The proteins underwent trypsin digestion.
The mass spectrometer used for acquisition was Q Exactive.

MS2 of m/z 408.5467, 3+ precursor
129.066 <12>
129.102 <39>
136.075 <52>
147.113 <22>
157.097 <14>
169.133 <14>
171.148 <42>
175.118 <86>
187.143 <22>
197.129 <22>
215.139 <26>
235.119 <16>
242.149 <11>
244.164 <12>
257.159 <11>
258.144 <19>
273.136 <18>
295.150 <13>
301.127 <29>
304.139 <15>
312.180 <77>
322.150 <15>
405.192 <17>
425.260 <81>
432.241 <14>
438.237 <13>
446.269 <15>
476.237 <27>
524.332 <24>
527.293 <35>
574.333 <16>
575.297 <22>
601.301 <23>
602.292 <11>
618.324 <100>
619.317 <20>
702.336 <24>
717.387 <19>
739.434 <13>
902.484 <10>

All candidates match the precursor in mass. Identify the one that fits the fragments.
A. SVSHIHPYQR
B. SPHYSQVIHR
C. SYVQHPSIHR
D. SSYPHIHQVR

SPHYSQVIHR, option B. b and y ion matches: 1 for A, 7 for B, 3 for C and 1 for D.

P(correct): 0.99
Assigned peaks: y1 (175.118) | y3 (425.260) | y2 (312.180) | Imm-Y (136.075) | y4 (524.332) | b3-H2O (304.139) | b3 (322.150) | a2 (157.097) | y2-NH3 (295.150) | y6 (739.434) | y7 (902.484)